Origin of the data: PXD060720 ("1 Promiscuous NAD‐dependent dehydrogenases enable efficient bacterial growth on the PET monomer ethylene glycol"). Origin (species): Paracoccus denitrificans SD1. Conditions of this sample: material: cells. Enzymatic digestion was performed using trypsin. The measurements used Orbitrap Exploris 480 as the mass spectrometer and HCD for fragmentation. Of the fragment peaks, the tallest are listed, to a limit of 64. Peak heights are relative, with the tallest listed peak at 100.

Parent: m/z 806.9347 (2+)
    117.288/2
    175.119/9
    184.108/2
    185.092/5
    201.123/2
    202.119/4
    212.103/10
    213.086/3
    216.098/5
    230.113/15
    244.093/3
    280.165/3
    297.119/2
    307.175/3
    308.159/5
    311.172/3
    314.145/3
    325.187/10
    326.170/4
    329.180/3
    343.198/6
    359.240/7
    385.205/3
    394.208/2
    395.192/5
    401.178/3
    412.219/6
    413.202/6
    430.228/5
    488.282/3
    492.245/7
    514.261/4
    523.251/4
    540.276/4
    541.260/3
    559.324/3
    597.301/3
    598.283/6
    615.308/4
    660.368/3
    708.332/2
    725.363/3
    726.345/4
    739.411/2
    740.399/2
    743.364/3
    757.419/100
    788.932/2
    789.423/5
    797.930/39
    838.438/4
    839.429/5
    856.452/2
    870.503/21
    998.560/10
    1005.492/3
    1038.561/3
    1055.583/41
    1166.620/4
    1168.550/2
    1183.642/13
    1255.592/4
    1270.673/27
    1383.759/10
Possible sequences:
  QTLSQGQIPTAEAIR (99%)
Modifications: none
Error: -2.0 ppm
Explained intensity: 87%
Backbone bonds with an ion: 12 of 14
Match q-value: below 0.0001
Organism: Paracoccus denitrificans
Residues whose order the peaks leave open: Q1-T2, A13-I14
Matched peaks: y7 (757.419), y10 (1055.583), prec-H2O²⁺ (797.930), y12 (1270.673), y8 (870.503), b2 (230.113), y11 (1183.642), y13 (1383.759), y9 (998.560), b3-H2O (325.187), b2-H2O (212.103), y1 (175.119), y3 (359.240), b6-NH3 (598.283), b4-NH3 (413.202), b3 (343.198), b4-H2O (412.219), b8-NH3 (839.429), int(SQ) (216.098), b4 (430.228), b8-H2O (838.438), b3-NH3 (326.170), b6 (615.308), b5-H2O (540.276), y11-NH3 (1166.620), a2 (202.119), b7-NH3 (726.345), y4 (488.282), b7-H2O (725.363), b5-NH3 (541.260), b7 (743.364), y6 (660.368), int(LSQ) (329.180), int(SQGQ) (401.178), int(QGQ) (314.145), b6-H2O (597.301), int(AEAI) (385.205), int(LSQ-H2O) (311.172), b2-NH3 (213.086), y5 (559.324), y10-NH3 (1038.561), y7-H2O (739.411), y7-NH3 (740.399), b8 (856.452), int(LS) (201.123)